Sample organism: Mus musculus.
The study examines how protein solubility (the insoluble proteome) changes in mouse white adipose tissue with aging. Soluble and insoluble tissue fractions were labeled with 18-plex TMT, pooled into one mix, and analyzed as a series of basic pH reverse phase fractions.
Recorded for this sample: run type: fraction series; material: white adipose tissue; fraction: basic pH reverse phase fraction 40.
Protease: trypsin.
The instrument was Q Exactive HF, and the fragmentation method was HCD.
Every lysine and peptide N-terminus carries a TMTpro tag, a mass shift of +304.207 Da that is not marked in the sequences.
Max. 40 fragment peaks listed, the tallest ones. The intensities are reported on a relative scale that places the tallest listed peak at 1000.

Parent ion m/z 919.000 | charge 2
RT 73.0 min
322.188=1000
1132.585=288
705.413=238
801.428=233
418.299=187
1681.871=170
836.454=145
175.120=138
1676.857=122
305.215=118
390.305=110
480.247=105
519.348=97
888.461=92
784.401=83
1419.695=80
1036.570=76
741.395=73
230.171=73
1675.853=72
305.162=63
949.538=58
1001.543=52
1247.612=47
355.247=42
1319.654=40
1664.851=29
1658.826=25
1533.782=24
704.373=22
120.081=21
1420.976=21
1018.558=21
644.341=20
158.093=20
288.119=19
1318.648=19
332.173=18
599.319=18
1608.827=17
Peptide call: LTADMISPPLGDFR (0.99)
Modified residues: only the fixed ones
Chemical formula: C76[13C]7H134N18[15N]2O24S
Monoisotopic mass: 1835.9776 Da
Share of listed intensity explained: 81%
Cleavages seen: 10 of 13
Species: Mus musculus
Observed mass: 1835.985 Da
What each peak is: 322.188 (y2), 1132.585 (y10), 705.413 (b4), 801.428 (y7), 418.299 (b1), 836.454 (b5), 175.120 (y1), 305.215 (cleaved tag), 390.305 (a1), 480.247 (internal PPLGD), 519.348 (b2), 888.461 (y8), 784.401 (y7-NH3), 1419.695 (y13), 1036.570 (b7), 305.162 (y2-NH3), 949.538 (b6), 1001.543 (y9), 1247.612 (y11), 704.373 (y6), 120.081 (imm(F)), 1018.558 (b7-H2O), 158.093 (y1-NH3), 288.119 (internal TAD), 1318.648 (y12)